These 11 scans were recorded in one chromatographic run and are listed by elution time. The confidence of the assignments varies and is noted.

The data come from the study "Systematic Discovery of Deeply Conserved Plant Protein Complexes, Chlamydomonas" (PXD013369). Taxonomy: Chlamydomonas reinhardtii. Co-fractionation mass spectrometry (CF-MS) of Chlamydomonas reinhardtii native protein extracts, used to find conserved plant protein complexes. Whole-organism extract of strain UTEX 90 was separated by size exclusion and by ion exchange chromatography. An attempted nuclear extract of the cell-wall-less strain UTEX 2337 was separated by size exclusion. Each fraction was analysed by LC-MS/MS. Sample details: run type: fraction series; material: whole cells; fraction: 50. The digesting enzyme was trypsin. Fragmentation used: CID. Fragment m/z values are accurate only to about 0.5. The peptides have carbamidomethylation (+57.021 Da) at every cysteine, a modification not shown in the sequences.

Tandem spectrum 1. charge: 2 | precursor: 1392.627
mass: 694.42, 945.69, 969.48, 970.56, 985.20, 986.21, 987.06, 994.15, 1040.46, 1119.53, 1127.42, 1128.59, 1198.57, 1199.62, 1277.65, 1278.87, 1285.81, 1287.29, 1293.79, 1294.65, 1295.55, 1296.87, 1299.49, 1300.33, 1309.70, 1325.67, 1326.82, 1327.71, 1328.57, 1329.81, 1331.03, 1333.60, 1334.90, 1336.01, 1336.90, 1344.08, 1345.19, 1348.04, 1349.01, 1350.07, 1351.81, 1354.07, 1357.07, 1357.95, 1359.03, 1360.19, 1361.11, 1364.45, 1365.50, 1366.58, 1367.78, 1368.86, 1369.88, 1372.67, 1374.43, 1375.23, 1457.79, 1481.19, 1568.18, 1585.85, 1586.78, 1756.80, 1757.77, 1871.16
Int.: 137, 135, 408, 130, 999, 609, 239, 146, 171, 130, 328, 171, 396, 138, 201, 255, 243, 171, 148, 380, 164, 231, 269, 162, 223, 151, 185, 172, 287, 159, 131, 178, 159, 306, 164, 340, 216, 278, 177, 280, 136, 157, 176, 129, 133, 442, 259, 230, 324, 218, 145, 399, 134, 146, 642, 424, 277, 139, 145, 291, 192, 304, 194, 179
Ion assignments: 694.42 y8 | 969.48 y11 | 970.56 y11 isotope | 1040.46 y12 | 1127.42 y13 | 1128.59 y13 isotope | 1198.57 y14 | 1299.49 y15 | 1300.33 y15 isotope | 1309.70 b16-H2O | 1336.01 y32^2 | 1457.79 y17 | 1585.85 y19
Putative IDs: {"LPGSSSAAAGNNGN(+0.98)GAASTASAGSMSGTTGSGK": "tentative", "LPGSSSAAAGNN(+0.98)GNGAASTASAGSMSGTTGSGK": "speculative", "LPGSSSAAAGN(+0.98)NGNGAASTASAGSMSGTTGSGK": "speculative"}

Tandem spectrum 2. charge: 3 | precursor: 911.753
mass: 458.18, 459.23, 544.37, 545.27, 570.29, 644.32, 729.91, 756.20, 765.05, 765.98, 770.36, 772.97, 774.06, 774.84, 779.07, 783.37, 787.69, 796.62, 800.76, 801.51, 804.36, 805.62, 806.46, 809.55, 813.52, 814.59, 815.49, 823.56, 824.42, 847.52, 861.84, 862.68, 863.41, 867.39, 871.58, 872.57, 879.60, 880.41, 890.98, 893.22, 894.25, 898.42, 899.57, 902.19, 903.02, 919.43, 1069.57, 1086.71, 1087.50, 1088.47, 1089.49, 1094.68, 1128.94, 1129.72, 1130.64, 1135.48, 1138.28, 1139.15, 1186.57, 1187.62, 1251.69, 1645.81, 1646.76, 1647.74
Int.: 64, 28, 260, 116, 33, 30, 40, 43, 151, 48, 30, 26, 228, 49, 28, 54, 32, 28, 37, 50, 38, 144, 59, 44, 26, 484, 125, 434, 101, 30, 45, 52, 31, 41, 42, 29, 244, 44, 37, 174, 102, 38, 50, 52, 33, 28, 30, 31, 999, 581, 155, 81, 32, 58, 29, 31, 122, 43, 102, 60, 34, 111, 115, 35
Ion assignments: 544.37 y10^2 | 545.27 y5 | 644.32 y6 | 765.05 b17-H2O^2 | 774.06 b17^2 | 804.36 y7 | 814.59 b18-H2O^2 | 823.56 b18^2 | 919.43 y8 | 1069.57 y10-H2O | 1087.50 y10 | 1088.47 y10 isotope | 1094.68 b23^2 | 1138.28 y24^2 or b24^2 | 1645.81 b18 | 1646.76 b18 isotope
Putative IDs: {"KEEATGSAAATEGASNAVPADCVSPEGR with an M+1 precursor": "good"}
Bond coverage: 6 of 27 | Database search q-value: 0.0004

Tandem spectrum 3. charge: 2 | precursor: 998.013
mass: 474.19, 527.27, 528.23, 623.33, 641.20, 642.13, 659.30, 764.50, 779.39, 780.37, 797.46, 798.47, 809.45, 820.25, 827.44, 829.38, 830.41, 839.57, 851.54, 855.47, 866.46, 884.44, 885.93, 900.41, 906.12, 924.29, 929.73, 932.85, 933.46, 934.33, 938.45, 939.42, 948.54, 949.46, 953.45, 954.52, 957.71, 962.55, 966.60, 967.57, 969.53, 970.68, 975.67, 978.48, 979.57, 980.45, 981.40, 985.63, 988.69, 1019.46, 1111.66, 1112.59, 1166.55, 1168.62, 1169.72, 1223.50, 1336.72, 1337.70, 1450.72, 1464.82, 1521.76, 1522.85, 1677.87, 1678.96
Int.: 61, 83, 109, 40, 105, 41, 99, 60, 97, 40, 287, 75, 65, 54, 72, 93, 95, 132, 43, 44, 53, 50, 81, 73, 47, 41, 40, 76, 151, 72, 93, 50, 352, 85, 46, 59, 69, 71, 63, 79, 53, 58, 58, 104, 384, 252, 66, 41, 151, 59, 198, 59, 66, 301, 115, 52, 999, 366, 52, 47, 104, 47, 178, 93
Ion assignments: 474.19 y4 | 527.27 y5-H2O | 528.23 y5-NH3 | 641.20 b7-H2O | 642.13 b7-H2O isotope | 659.30 b7 | 809.45 b9-H2O | 827.44 b9 | 829.38 y9 | 839.57 b20^2 | 855.47 y20^2 | 866.46 b10-H2O | 884.44 b10 | 900.41 y10 | 906.12 y21^2 | 938.45 b22^2 | 962.55 y22^2 | 1111.66 y13 | 1112.59 y13 isotope | 1166.55 b14 | 1168.62 y14 | 1169.72 y14 isotope | 1223.50 b15 | 1336.72 y16 | 1450.72 b18 | 1464.82 y17 | 1521.76 b19 | 1522.85 b19 isotope | 1677.87 b20 | 1678.96 b20 isotope
Putative IDs: {"ALTASSQPAGPGGAGGGLARPTT": "firm"}
Bond coverage: 14 of 22 | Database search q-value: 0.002

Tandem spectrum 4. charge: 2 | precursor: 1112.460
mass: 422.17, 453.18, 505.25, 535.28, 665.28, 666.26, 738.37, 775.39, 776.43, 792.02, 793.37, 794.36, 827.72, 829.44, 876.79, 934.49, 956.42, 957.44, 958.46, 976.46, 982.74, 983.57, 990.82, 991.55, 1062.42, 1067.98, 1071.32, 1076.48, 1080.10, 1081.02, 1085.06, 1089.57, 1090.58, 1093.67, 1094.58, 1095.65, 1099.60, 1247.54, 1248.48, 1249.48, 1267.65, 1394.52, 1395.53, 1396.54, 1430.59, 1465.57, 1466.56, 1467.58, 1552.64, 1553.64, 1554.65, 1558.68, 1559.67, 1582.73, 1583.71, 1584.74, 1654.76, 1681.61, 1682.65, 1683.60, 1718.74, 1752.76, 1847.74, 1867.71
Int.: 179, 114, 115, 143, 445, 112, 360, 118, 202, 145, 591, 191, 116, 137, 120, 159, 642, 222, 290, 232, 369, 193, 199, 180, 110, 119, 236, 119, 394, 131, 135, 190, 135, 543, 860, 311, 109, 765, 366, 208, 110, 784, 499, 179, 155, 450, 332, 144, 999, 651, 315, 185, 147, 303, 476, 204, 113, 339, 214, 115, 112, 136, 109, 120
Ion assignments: 453.18 b4-H2O | 505.25 y4 | 665.28 y5 | 666.26 y5 isotope | 775.39 y6-H2O | 793.37 y6 | 794.36 y6 isotope | 829.44 b8 | 876.79 y14^2 | 934.49 y15^2 | 956.42 y7 | 957.44 y7 isotope | 958.46 b9-H2O | 976.46 b9 | 990.82 y16^2 | 1247.54 y9 | 1248.48 y9 isotope | 1267.65 b11 | 1394.52 y10 | 1395.53 y10 isotope | 1430.59 b12 | 1465.57 y11 | 1466.56 y11 isotope | 1552.64 y12 | 1553.64 y12 isotope | 1558.68 b13 | 1559.67 b13 isotope | 1681.61 y13 | 1682.65 y13 isotope | 1718.74 b14 | 1752.76 y14 | 1847.74 b15 | 1867.71 y15
Putative IDs: {"ELLDAESAM(+15.99)MCYQCEQTK with an M+1 precursor": "firm"}
Bond coverage: 13 of 17 | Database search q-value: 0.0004

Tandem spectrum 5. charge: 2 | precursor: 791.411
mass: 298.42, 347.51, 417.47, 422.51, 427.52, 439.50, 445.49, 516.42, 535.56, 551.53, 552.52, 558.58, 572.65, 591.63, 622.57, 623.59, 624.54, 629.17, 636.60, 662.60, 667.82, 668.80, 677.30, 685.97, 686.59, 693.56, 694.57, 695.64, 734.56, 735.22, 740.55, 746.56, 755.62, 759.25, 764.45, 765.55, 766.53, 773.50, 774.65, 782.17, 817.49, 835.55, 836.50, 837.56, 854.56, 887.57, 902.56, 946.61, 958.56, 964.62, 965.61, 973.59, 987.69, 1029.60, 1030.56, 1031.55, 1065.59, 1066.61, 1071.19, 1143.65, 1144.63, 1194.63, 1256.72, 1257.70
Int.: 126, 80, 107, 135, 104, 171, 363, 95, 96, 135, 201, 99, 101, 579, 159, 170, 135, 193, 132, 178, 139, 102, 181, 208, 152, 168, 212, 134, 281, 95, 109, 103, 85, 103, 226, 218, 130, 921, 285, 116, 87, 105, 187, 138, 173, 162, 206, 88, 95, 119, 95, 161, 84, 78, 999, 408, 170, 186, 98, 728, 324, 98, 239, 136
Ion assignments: 552.52 b5 | 629.17 y11^2 | 685.97 y12^2 | 734.56 y13^2 | 773.50 y6 | 774.65 y6 isotope | 902.56 y7 | 946.61 b9 | 973.59 y8 | 1030.56 y9 | 1031.55 y9 isotope | 1143.65 y10 | 1144.63 y10 isotope | 1256.72 y11 | 1257.70 y11 isotope
Putative IDs: {"NPNIIGAEHYNIAR": "firm"}
Bond coverage: 9 of 13 | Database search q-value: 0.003

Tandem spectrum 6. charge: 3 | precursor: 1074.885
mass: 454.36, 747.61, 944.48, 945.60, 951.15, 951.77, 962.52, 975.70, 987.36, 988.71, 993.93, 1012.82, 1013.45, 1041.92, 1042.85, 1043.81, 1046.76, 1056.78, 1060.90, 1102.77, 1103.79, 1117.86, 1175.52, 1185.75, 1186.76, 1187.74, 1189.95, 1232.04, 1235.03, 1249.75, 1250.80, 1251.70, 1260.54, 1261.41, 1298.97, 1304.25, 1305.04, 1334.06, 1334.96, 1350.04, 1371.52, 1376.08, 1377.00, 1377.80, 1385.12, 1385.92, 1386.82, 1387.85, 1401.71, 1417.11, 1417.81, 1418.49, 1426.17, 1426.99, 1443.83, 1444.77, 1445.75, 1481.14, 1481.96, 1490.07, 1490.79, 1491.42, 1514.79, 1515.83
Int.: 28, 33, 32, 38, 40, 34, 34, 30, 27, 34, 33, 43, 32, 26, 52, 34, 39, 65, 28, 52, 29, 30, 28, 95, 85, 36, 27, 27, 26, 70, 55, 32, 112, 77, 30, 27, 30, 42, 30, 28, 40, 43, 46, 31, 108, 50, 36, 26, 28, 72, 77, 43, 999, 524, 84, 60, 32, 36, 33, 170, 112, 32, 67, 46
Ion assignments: 454.36 y4 | 975.70 b10 | 988.71 y10 | 1102.77 y11 | 1103.79 y11 isotope | 1249.75 y12 | 1250.80 y12 isotope | 1260.54 y25^2 | 1385.12 b28^2 | 1426.17 y28^2 | 1443.83 y14 | 1444.77 y14 isotope | 1490.07 b30^2 or y29^2 | 1514.79 y15 | 1515.83 y15 isotope
Putative IDs: {"VSGKPSFGNTYSALN(+0.98)ALAGHFNSFGATAPIPK": "tentative", "VSGKPSFGN(+0.98)TYSALNALAGHFNSFGATAPIPK": "speculative", "VSGKPSFGNTYSALNALAGHFN(+0.98)SFGATAPIPK": "speculative"}

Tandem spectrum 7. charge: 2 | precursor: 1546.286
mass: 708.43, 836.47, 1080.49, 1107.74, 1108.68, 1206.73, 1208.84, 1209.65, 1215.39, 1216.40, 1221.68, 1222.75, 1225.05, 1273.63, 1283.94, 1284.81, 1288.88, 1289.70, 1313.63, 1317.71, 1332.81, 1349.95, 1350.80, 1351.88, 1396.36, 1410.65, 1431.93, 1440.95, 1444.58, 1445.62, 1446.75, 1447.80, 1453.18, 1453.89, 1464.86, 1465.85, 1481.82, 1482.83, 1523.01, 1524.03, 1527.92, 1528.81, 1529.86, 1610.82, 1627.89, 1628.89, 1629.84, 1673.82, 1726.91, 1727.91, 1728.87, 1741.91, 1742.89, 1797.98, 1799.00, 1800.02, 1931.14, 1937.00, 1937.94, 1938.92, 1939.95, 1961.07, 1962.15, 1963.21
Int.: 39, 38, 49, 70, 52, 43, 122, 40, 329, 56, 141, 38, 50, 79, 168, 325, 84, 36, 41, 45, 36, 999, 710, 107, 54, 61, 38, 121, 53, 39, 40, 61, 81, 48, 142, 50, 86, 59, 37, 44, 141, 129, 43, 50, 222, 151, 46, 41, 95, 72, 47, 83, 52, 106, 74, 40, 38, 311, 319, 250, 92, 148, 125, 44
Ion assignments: 708.43 y6 | 836.47 y7 | 1107.74 y10 | 1108.68 y10 isotope | 1215.39 y23^2 | 1221.68 y11 | 1222.75 y11 isotope | 1273.63 b24^2 | 1288.88 y24^2 | 1332.81 y12-NH3 | 1349.95 y12 or b26-H2O^2 | 1396.36 y26^2 | 1447.80 y13-NH3 | 1453.18 y27^2 | 1464.86 y13 | 1465.85 y13 isotope | 1610.82 y14-NH3 | 1627.89 y14 | 1628.89 y14 isotope | 1726.91 y15 | 1727.91 y15 isotope | 1741.91 b17 | 1742.89 b17 isotope | 1797.98 y16 | 1799.00 y16 isotope | 1961.07 y17 | 1962.15 y17 isotope
Putative IDs: {"GELSQFPGSAGVYAVYDKNGTLQYIGLSR with an M+1 precursor": "firm"}
Bond coverage: 15 of 28 | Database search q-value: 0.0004

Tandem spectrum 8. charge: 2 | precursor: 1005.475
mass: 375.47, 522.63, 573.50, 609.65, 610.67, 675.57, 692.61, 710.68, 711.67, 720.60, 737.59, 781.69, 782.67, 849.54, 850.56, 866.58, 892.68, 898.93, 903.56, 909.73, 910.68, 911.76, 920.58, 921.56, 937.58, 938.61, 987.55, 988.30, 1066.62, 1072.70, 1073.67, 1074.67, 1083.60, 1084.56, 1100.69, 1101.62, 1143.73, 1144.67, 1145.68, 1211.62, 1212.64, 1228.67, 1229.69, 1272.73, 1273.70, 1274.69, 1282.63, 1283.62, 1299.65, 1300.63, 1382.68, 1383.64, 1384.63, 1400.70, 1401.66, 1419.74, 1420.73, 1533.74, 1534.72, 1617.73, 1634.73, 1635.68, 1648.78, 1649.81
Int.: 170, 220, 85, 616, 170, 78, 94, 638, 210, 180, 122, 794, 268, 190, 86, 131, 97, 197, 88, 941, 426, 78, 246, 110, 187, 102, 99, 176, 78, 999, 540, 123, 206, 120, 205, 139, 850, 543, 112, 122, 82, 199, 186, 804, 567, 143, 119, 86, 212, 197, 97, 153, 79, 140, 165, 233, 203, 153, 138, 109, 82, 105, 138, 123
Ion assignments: 375.47 y3 | 522.63 y4 | 573.50 b5-NH3 | 609.65 y5 | 610.67 y5 isotope | 692.61 y6-H2O | 710.68 y6 or y12^2 | 720.60 b6-NH3 | 737.59 b6 | 781.69 y7 | 782.67 y7 isotope | 849.54 b7-NH3 | 850.56 b7-NH3 isotope | 866.58 b7 | 892.68 y8-NH3 | 909.73 y8 | 910.68 y8 isotope | 920.58 b8-NH3 | 921.56 b8-NH3 isotope | 937.58 b8 | 938.61 b8 isotope | 1072.70 y9 | 1073.67 y9 isotope | 1083.60 b9-NH3 | 1084.56 b9-NH3 isotope | 1100.69 b9 | 1101.62 b9 isotope | 1143.73 y10 | 1144.67 y10 isotope | 1211.62 b10-NH3 | 1212.64 b10-NH3 isotope | 1228.67 b10 | 1229.69 b10 isotope | 1272.73 y11 | 1273.70 y11 isotope | 1282.63 b11-NH3 | 1283.62 b11-NH3 isotope | 1299.65 b11 | 1300.63 b11 isotope | 1382.68 b12-H2O | 1383.64 b12-NH3 | 1384.63 b12-NH3 isotope | 1400.70 b12 | 1419.74 y12 | 1420.73 y12 isotope | 1533.74 y13 | 1534.72 y13 isotope | 1617.73 b14-NH3 | 1634.73 b14 | 1648.78 y14 | 1649.81 y14 isotope
Putative IDs: {"VNFDNFEAYQATSFSLR with an M+1 precursor": "good", "VNFDN(+0.98)FEAYQATSFSLR": "speculative"}
A deamidated peptide is hard to tell from a heavier isotope of the unmodified one.
Bond coverage: 12 of 16 | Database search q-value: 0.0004

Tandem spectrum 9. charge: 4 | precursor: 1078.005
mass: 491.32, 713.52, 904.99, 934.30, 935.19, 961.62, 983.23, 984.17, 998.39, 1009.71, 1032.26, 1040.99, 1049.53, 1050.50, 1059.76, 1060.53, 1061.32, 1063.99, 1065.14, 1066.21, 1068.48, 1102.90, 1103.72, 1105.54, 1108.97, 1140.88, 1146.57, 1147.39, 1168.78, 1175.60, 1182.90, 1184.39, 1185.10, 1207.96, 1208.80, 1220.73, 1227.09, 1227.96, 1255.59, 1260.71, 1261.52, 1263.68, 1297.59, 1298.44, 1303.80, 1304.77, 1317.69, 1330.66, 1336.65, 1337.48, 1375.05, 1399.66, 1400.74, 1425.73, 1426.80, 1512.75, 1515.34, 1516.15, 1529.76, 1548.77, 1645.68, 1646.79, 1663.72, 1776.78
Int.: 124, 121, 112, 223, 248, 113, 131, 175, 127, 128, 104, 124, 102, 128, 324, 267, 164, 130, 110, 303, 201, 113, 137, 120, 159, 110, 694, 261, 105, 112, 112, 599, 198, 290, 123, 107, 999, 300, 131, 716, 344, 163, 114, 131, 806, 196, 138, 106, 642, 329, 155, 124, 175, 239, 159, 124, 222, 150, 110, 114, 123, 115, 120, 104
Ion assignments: 713.52 y13^2 | 1009.71 y18^2 | 1066.21 y28^3 | 1108.97 y29^3 | 1146.57 b20^2 | 1184.39 y31^3 | 1227.09 y33^3 | 1260.71 y34^3 or b22-H2O^2 | 1303.80 y35^3 | 1336.65 y36^3 | 1425.73 y13 | 1426.80 y13 isotope | 1512.75 y14 | 1548.77 b27^2 | 1663.72 b29^2
Putative IDs: {"WDVETGALLQ(+0.98)EQQVHEDAIQDMQMSPDETHVITASLDK": "speculative", "WDVETGALLQEQQ(+0.98)VHEDAIQDMQMSPDETHVITASLDK": "speculative", "WDVETGALLQEQ(+0.98)QVHEDAIQDMQMSPDETHVITASLDK": "speculative", "WDVETGALLQEQQVHEDAIQ(+0.98)DMQMSPDETHVITASLDK": "speculative"}
The peaks do not settle the modification site.

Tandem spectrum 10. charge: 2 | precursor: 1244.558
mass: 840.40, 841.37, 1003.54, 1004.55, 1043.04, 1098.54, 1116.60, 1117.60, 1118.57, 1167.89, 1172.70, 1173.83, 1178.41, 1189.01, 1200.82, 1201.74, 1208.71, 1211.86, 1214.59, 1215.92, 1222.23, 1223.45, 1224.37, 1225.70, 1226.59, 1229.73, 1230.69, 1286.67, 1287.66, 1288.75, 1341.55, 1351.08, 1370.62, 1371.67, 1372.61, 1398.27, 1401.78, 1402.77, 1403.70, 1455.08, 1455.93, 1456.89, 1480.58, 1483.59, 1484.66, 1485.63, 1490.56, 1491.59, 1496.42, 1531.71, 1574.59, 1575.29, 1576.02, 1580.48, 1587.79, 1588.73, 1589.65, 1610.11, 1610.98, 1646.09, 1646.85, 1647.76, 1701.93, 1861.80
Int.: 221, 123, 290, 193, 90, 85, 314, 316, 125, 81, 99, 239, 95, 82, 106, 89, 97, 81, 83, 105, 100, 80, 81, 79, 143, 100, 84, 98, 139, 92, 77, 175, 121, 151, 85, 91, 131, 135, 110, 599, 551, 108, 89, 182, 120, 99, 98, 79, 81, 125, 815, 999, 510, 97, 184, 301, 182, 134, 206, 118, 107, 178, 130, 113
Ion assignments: 840.40 y8 | 841.37 y8 isotope | 1003.54 y9 | 1004.55 y9 isotope | 1098.54 y10-H2O | 1116.60 y10 | 1229.73 y11 | 1230.69 y11 isotope | 1286.67 y12 | 1370.62 b12 | 1401.78 y13 | 1402.77 y13 isotope | 1587.79 y15
Putative IDs: {"GEYIYCLGEDGILYCFGANSGK with an M+2 precursor": "tentative", "GEYIYCLGEDGILYCFGAN(+0.98)SGK with an M+1 precursor": "speculative"}
A deamidated peptide is hard to tell from a heavier isotope of the unmodified one.

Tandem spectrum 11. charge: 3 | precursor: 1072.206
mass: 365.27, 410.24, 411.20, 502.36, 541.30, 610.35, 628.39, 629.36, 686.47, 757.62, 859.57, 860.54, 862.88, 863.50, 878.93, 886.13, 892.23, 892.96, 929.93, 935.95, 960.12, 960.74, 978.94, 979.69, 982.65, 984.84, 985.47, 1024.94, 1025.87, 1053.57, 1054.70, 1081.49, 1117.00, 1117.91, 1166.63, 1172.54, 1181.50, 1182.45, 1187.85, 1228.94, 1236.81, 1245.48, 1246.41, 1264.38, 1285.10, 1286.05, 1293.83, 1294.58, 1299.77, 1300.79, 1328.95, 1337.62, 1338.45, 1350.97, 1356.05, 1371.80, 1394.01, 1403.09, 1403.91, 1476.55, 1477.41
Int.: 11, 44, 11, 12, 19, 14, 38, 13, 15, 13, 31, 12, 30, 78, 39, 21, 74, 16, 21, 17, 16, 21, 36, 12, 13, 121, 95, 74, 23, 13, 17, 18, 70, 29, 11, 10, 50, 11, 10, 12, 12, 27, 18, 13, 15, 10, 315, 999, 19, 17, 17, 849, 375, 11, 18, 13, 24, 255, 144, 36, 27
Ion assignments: 410.24 b3 | 411.20 b3 isotope | 628.39 b5 | 629.36 b5 isotope | 859.57 y7 | 860.54 y7 isotope | 862.88 y23^3 | 878.93 y16^2 | 892.23 y24^3 | 984.84 y26^3 | 1024.94 y18^2 | 1117.00 y20^2 | 1181.50 y21^2 | 1245.48 y22^2 | 1293.83 y23^2 | 1337.62 y24^2 | 1394.01 y25-H2O^2 | 1403.09 y25^2 | 1476.55 y26^2
Putative IDs: {"DFFMSPQEAIEYGLVDAIISKPQMLQSR with an M+1 precursor": "firm"}
Bond coverage: 10 of 27 | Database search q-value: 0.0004